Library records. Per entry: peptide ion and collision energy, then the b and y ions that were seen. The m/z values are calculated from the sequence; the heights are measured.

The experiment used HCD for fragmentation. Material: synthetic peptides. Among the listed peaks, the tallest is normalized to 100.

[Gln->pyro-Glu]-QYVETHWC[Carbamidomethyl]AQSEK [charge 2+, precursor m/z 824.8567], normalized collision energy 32
147.11 54.0 <y1>
275.10 5.0 <b2>
276.16 20.0 <y2>
363.19 66.0 <y3>
374.17 53.0 <b3>
464.20 2.0 <b7++>
491.25 18.0 <y4>
503.21 15.0 <b4>
523.23 51.0 <y8++>
562.28 34.0 <y5>
573.75 35.0 <y9++>
579.74 2.0 <b9++>
604.26 16.0 <b5>
638.27 14.0 <y10++>
687.28 3.0 <b11++>
687.81 12.0 <y11++>
722.31 70.0 <y6>
741.32 55.0 <b6>
908.39 100.0 <y7>
927.40 28.0 <b7>
1045.45 47.0 <y8>
1087.43 30.0 <b8>
1146.50 24.0 <y9>
1158.47 25.0 <b9>
1275.54 14.0 <y10>
1286.53 17.0 <b10>
1373.56 6.0 <b11>
1502.60 5.0 <b12>

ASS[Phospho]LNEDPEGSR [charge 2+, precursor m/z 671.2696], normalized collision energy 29
159.08 4.0 <b2>
175.12 5.0 <y1>
262.15 2.0 <y2>
319.17 11.0 <y3>
326.07 5.0 <b3>
448.22 3.0 <y4>
452.19 6.0 <y8++>
508.74 2.0 <y9++>
545.27 100.0 <y5>
553.20 2.0 <b5>
660.29 42.0 <y6>
789.34 41.0 <y7>
797.27 2.0 <b7>
903.38 56.0 <y8>
1016.46 10.0 <y9>
1183.46 2.0 <y10>

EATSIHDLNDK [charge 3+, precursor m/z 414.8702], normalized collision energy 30
147.11 15.0 <y1>
201.09 2.0 <b2>
262.14 9.0 <y2>
371.18 100.0 <y6++>
376.18 10.0 <y3>
427.72 27.0 <y7++>
471.24 54.0 <y8++>
489.27 17.0 <y4>
521.76 31.0 <y9++>
557.28 4.0 <y10++>
604.29 36.0 <y5>
741.35 47.0 <y6>
854.44 4.0 <y7>
941.47 3.0 <y8>

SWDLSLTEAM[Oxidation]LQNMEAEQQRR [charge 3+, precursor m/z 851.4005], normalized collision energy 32
175.12 25.8 <y1>
274.12 72.7 <b2>
389.15 100.0 <b3>
581.28 3.0 <y9++>
587.34 10.6 <y4>
589.26 4.5 <b5>
645.30 7.6 <y10++>
701.85 9.1 <y11++>
702.35 7.6 <b6>
775.36 9.1 <y12++>
787.42 12.1 <y6>
810.88 21.2 <y13++>
875.40 24.2 <y14++>
925.93 59.1 <y15++>
982.47 51.5 <y16++>
1025.99 90.9 <y17++>
1047.50 4.5 <y8>
1082.53 28.8 <y18++>
1140.04 65.1 <y19++>

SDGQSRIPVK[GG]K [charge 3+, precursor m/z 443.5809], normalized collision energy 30
147.11 11.0 <y1>
203.07 23.0 <b2>
260.09 2.0 <b3>
293.19 5.0 <y4++>
316.14 2.0 <b6++>
389.25 20.0 <y2>
427.78 2.0 <y6++>
471.30 22.0 <y7++>
488.32 5.0 <y3>
535.33 18.0 <y8++>
563.84 100.0 <y9++>
585.37 25.0 <y4>
621.35 38.0 <y10++>
631.28 8.0 <b6>
698.46 2.0 <y5>
744.36 3.0 <b7>
941.59 2.0 <y7>

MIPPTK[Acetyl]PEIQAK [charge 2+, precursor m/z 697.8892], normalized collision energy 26
245.13 2.0 <b2>
527.30 3.0 <y9++>
575.83 100.0 <y10++>
685.39 1.0 <y6>
1053.59 2.0 <y9>
1150.65 5.0 <y10>

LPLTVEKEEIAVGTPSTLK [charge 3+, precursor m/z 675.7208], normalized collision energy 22
147.11 2.9 <y1>
211.14 14.3 <b2>
324.23 5.7 <b3>
401.74 8.6 <y8++>
425.28 2.9 <b4>
437.26 5.7 <y9++>
520.29 11.4 <b9++>
524.34 5.7 <b5>
545.33 20.0 <y5>
576.83 20.0 <b10++>
612.35 51.4 <b11++>
646.38 11.4 <y6>
653.39 8.6 <b6>
661.88 54.3 <b12++>
690.39 11.4 <b13++>
703.40 100.0 <y7>
740.92 5.7 <b14++>
751.41 2.9 <y14++>
800.94 11.4 <y15++>
802.47 48.6 <y8>
851.47 22.9 <y16++>
873.50 37.1 <y9>
908.01 28.6 <y17++>
956.54 8.6 <y18++>
986.59 2.9 <y10>
1039.57 8.6 <b9>
1152.65 8.6 <b10>
1223.69 11.4 <b11>

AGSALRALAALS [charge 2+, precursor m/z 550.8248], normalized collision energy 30
106.05 5.0 <y1>
129.07 1.0 <b2>
216.10 1.0 <b3>
219.13 21.0 <y2>
290.17 1.0 <y3>
370.72 5.0 <b8++>
406.24 21.0 <b9++>
441.76 8.0 <b10++>
556.32 4.0 <b6>
627.36 4.0 <b7>
701.43 2.0 <y7>
740.44 13.0 <b8>
811.48 28.0 <b9>
814.51 2.0 <y8>
882.52 100.0 <b10>
995.60 7.0 <b11>

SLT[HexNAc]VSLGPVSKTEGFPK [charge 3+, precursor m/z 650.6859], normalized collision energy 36
147.11 13.0 <y1>
201.12 74.0 <b2>
244.17 90.0 <y2>
391.23 8.0 <y3>
447.24 2.0 <y8++>
448.26 18.0 <y4>
545.30 17.0 <y10++>
573.81 36.0 <y11++>
577.30 10.0 <y5>
630.35 15.0 <y12++>
673.87 32.0 <y13++>
678.35 21.0 <y6>
723.40 14.0 <y14++>
806.44 10.0 <y7>
875.47 6.0 <y15++>
893.47 29.0 <y8>
992.54 5.0 <y9>
1089.59 57.0 <y10>
1146.62 100.0 <y11>
1259.70 26.0 <y12>
1346.73 40.0 <y13>
1445.80 2.0 <y14>

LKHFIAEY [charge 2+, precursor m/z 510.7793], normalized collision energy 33
182.08 100.0 <y1>
242.19 9.0 <b2>
311.12 5.0 <y2>
320.20 2.0 <b5++>
355.72 4.0 <b6++>
379.25 9.0 <b3>
382.16 4.0 <y3>
420.24 17.0 <b7++>
495.24 1.0 <y4>
526.31 26.0 <b4>
639.40 18.0 <b5>
642.31 1.0 <y5>
710.43 19.0 <b6>
779.37 6.0 <y6>
839.48 19.0 <b7>
907.47 4.0 <y7>

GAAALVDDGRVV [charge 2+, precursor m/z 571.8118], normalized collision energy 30
118.09 2.0 <y1>
129.07 9.0 <b2>
200.10 43.0 <b3>
217.15 2.0 <y2>
271.14 52.0 <b4>
373.26 1.0 <y3>
380.20 2.0 <y7++>
384.22 33.0 <b5>
430.28 23.0 <y4>
436.75 3.0 <y8++>
463.74 1.0 <b10++>
472.26 1.0 <y9++>
483.29 6.0 <b6>
545.30 21.0 <y5>
660.33 77.0 <y6>
759.40 100.0 <y7>
872.48 61.0 <y8>
926.47 3.0 <b10>
943.52 18.0 <y9>
1014.56 4.0 <y10>

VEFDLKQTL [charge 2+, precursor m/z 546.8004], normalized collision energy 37
132.10 30.8 <y1>
229.12 100.0 <b2>
233.15 17.3 <y2>
361.21 9.6 <y3>
376.19 17.3 <b3>
489.30 34.6 <y4>
491.21 5.8 <b4>
602.39 15.4 <y5>
604.30 1.9 <b5>
717.41 11.5 <y6>
860.45 5.8 <b7>
864.48 9.6 <y7>
993.53 3.8 <y8>